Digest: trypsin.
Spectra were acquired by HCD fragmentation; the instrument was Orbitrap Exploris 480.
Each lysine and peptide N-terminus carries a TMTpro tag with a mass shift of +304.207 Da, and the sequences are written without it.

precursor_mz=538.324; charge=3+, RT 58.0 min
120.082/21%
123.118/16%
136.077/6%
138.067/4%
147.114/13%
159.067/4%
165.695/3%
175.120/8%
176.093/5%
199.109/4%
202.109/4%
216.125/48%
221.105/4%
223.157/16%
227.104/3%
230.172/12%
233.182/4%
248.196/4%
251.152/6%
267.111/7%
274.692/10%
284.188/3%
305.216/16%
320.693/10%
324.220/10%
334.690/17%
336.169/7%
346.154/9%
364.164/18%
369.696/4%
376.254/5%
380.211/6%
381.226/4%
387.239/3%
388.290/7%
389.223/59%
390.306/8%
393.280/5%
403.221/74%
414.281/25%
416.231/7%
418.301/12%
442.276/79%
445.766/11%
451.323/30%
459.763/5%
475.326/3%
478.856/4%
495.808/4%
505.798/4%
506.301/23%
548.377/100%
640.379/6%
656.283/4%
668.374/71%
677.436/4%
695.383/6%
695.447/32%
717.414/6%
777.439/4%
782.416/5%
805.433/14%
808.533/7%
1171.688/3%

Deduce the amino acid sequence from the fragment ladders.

For precursor m/z 538.324 and charge 3+: neutral mass 1611.950 Da.

y ladder (C-terminus first), start = water + proton (19.018):
y1 451.323: +432.305 = K(+304.21)
y2 548.377: +97.054 = P
y3 695.447: +147.070 = F
y4 808.533: +113.086 = L/I
y 1171.688: +363.155 = unidentified residues
Gap from the last y ion to MH+: 441.27 = H with the terminal +304.21

b series, reading in from the N-terminus, initial value a proton (1.007):
b1 442.276: +441.269 = H with the terminal +304.21
b3 668.374: +226.098 = a mass that would fit E + P
b4 805.433: +137.059 = H

Together the steps give H(226.098 Da)HLFPK, with each open stretch written as its mass. Each L may be isoleucine.

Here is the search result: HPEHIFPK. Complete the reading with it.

226.098: PE, 226.095 by calculation
Calculated mass 1611.938 Da; observed 1611.950 Da.

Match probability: 99%
Peaks accounted for:
ion	m/z
imm. F	120.08
internal PE-CO	199.11
internal HI-CO	223.16
internal PE	227.10
internal HI	251.15
internal EH	267.11
y2²⁺	274.69
cleaved tag	305.22
b3²⁺	334.69
internal PEH-H2O	346.15
internal PEH	364.16
b4²⁺	403.22
a1	414.28
b1	442.28
y1	451.32
b5²⁺	459.76
y2	548.38
a3	640.38
b3	668.37
y3-H2O	677.44
y3	695.45
a4	777.44
b4	805.43
y4	808.53
y7	1171.69